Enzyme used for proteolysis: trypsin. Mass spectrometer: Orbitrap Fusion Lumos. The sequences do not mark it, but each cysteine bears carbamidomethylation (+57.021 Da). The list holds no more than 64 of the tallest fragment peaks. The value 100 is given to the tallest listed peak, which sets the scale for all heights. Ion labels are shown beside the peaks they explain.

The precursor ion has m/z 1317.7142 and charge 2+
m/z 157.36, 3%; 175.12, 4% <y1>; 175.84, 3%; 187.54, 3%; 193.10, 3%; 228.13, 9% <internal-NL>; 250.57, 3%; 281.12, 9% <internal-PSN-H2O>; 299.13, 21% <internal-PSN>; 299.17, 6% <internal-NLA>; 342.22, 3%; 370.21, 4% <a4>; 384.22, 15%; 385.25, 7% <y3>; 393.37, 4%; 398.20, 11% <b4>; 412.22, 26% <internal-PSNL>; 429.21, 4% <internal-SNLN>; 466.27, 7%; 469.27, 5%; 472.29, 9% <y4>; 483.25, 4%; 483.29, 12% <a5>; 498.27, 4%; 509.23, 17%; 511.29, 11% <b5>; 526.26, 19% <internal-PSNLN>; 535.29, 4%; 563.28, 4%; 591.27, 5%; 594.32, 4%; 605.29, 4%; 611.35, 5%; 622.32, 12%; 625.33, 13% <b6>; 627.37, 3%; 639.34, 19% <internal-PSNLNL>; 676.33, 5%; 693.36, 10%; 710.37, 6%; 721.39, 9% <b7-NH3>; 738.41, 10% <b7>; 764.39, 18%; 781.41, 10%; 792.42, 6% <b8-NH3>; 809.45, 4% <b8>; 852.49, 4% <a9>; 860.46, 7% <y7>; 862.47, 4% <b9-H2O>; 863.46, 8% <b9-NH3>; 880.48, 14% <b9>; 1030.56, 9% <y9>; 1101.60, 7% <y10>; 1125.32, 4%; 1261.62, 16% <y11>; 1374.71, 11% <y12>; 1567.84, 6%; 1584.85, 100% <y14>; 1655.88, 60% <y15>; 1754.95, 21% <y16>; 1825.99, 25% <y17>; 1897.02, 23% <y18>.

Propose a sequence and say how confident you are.
VPSNLNLAAVAPLLCAGITTWSPLR, 0.99